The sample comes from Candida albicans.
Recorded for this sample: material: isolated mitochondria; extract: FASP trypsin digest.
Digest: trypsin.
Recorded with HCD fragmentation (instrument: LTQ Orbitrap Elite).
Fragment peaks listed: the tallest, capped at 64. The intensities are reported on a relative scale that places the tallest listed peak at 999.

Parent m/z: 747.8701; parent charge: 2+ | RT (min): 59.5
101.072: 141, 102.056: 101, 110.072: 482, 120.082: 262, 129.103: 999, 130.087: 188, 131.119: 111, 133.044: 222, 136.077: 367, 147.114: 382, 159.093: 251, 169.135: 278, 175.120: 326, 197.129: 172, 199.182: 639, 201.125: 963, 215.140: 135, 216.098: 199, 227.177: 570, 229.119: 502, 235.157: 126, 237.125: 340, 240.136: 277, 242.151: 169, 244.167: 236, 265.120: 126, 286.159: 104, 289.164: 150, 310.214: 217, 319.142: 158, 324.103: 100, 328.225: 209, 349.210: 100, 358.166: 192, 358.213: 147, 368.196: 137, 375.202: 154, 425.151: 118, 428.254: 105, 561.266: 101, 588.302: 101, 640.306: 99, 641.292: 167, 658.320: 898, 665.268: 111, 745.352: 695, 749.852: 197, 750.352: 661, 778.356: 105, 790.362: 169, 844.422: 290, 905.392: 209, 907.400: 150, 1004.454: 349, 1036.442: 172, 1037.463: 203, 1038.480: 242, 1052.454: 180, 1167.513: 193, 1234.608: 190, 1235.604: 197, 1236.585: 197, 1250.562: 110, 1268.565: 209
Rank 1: LLTYC(+57.02)VSPGENNK
Confidence: 0.99
Modifications: carbamidomethylation on C5
Theoretical neutral mass: 1493.7184 Da
Precursor error: +4.8 ppm
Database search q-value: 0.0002
Residues whose order the peaks leave open: G9-E10
Fragment assignments: 147.114: y1, 375.202: y3, 561.266: y5, 658.320: y6, 745.352: y7, 844.422: y8, 1004.454: y9, 1167.513: y10, 1268.565: y11, 227.177: b2, 328.225: b3, 129.103: y1-H2O, 130.087: y1-NH3, 640.306: y6-H2O, 641.292: y6-NH3, 1250.562: y11-H2O, 310.214: b3-H2O, 199.182: a2, 425.151: int(TYC(+57.02)), 102.056: imm(E), 133.044: imm(C(cam)), 136.077: imm(Y)
Another precursor seems to contribute: DITNFDSDTENPK [z=2] - 229.119: b2, 244.167: y2, 358.213: y3, 588.302: y5, 790.362: y7, 905.392: y8, 1052.454: y9